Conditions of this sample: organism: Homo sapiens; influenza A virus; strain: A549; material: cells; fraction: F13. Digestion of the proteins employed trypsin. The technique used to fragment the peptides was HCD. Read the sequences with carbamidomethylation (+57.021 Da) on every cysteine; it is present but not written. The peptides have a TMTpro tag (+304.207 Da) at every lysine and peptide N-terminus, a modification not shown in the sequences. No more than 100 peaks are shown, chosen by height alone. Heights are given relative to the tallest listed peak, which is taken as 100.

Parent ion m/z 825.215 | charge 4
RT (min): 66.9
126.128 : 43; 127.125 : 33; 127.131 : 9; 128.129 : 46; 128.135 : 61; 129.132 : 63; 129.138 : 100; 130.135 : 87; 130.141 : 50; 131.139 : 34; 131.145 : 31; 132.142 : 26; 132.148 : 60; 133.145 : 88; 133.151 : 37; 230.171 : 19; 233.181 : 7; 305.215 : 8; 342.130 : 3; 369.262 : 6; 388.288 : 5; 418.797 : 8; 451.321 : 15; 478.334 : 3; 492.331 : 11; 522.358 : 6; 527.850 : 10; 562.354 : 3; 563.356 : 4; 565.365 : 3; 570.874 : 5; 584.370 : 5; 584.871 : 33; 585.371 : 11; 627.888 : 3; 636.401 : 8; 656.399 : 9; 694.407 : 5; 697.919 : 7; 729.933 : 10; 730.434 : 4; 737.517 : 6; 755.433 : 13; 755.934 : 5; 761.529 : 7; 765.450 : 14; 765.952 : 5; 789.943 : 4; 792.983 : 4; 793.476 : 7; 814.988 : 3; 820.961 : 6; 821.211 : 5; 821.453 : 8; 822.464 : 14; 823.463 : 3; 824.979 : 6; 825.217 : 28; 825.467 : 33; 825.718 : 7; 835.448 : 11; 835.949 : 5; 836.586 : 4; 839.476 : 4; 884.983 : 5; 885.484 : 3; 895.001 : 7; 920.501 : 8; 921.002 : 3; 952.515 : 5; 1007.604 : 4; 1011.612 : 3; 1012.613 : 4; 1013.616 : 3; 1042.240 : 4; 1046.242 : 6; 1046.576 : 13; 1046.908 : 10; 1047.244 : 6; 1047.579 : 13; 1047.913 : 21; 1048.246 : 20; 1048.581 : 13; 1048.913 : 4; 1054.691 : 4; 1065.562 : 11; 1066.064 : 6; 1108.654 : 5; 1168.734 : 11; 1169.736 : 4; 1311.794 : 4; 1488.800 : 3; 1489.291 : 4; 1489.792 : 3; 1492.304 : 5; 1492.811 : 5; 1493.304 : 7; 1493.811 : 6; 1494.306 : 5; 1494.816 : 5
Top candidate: KVFANPEDCVAFGKGENAK (99%)
Modifications: only the fixed ones
Theoretical neutral mass: 3296.8334 Da
Explained intensity: 81%
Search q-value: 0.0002
From protein: Microsomal glutathione S-transferase 1 (MGST1, P10620)
Precursor neutral mass: 3296.831 Da
Order not shown by the fragments: P6-E7
Peak assignments:
451.32 → y1
522.36 → y2
636.40 → y3
765.45 → y4
822.46 → y5
627.89 → y6 2+
1311.79 → y7
656.40 → y7 2+
729.93 → y8 2+
814.99 → y10 2+
895.00 → y11 2+
952.52 → y12 2+
1065.56 → y14 2+
737.52 → b1
369.26 → b1 2+
836.59 → b2
418.80 → b2 2+
492.33 → b3 2+
1054.69 → b4
527.85 → b4 2+
1168.73 → b5
584.87 → b5 2+
697.92 → b7 2+
755.43 → b8 2+
835.45 → b9 2+
884.98 → b10 2+
920.50 → b11 2+
820.96 → prec-NH3 4+
825.22 → prec 4+
342.13 → PED internal
305.22 → tag ion
126.13 → reporter
127.13 → reporter
127.13 → reporter
128.13 → reporter
128.14 → reporter
129.13 → reporter
129.14 → reporter
130.14 → reporter
130.14 → reporter
131.14 → reporter
131.15 → reporter
132.14 → reporter
132.15 → reporter
133.15 → reporter
133.15 → reporter
585.37 → b5 2+ iso1
730.43 → y8 2+ iso1
755.93 → b8 2+ iso1
821.21 → prec-NH3 4+ iso1
823.46 → y5 iso1
825.47 → prec 4+ iso1
825.72 → prec 4+ iso2
835.95 → b9 2+ iso1
885.48 → b10 2+ iso1
921.00 → b11 2+ iso1
1066.06 → y14 2+ iso1
1169.74 → b5 iso1